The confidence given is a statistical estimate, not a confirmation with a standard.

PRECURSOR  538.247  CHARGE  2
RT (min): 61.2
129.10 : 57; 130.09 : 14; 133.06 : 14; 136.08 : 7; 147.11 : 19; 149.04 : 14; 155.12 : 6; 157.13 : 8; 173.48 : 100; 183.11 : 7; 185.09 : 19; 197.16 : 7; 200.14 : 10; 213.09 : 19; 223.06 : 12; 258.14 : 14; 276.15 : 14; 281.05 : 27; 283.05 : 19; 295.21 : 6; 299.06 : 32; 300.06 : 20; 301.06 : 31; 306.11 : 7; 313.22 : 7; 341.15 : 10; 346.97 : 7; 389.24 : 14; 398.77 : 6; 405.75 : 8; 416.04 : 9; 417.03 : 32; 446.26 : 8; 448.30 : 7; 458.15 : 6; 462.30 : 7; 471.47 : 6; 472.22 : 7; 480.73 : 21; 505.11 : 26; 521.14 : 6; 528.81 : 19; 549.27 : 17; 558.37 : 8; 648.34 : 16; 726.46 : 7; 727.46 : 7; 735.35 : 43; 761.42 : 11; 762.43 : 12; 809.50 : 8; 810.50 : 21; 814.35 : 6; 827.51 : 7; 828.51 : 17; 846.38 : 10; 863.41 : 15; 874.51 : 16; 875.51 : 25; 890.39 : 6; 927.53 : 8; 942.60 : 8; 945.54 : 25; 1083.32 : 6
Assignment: DPQWC[Carbamidomethyl]LEK, probability 99%
PTMs: carbamidomethylation on C5
Molecular formula: C47H70N12O15S
Calculated monoisotopic mass: 1074.4804 Da
Intensity explained: 30%
Bond coverage: 7 of 7
Protein match: CAP-Gly domain-containing protein (CHLRE_15g636300v5, A0A2K3CWG9)
Position in protein: 158-165
Measured neutral mass: 1074.479 Da
Stretches of unproven order: none
Fragment ions:
ion	m/z
y1-H2O	129.10
y5	735.35
y7++	480.73
a2	185.09
y1	147.11
b2	213.09
y4	549.27
y6	863.41
y2-H2O	258.14
y3	389.24
y1-NH3	130.09
y2	276.15
b3	341.15
y6-NH3	846.38
y7-NH3++	472.22
internal PQWC[Carbamidomethyl]LE	814.35

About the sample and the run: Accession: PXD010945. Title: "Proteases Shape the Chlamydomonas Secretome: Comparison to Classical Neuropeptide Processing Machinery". Source species: Chlamydomonas reinhardtii. The sample: material: soluble secretome of mating gametes; extract: SDS-PAGE gel slice, tryptic digest. Protease used: trypsin. MS instrument: Orbitrap Fusion | fragmentation: HCD.